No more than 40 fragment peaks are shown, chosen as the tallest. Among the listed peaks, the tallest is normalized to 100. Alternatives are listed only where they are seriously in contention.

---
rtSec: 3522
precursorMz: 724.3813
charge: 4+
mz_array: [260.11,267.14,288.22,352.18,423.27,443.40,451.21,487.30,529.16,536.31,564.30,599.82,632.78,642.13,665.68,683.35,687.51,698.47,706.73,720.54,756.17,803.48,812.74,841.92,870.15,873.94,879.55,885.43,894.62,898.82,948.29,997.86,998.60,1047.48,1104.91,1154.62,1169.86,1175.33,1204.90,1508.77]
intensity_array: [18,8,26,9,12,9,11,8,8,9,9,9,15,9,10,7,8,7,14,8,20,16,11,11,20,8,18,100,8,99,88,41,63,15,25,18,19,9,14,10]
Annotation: b2 (260.11); y2 (288.22); b8 2+ (451.21); b4 (487.30); y12 2+ (642.13); y19 3+ (665.68); b6 (687.51); y20 3+ (698.47); y13 2+ (706.73); y14 2+ (756.17); y15-H2O 2+ or y23 3+ (803.48); y15 2+ (812.74); y16 2+ (870.15); y25 3+ (879.55); y17 2+ (898.82); y18 2+ (948.29); y19 2+ (997.86); y9 (998.60); y20 2+ (1047.48); y21 2+ (1104.91); y23 2+ (1204.90)
First choice: MQLNAEDVVVGDLVEVKGGDRVPADLR - 99%
Chemical formula: C123H208N36O42S
Error: -0.2 ppm
Bonds covered: 14 of 26
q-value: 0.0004
From protein: Sodium/potassium-transporting ATPase subunit alpha (ATP1A3, A0ABM5ETC5)
Location: 182-208
Protein's organism: Pogona vitticeps
Measured neutral mass: 2893.496 Da
Stretches of unproven order: M1-Q2, L3-N4, A5-E6, V16-G18, G19-D25, L26-R27

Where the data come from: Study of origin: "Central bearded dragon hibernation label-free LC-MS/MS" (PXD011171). The sample under study is from Pogona vitticeps. The enzyme used for digestion was trypsin. Data were collected on Orbitrap Fusion Lumos. Fragment m/z values are accurate only to about 0.5.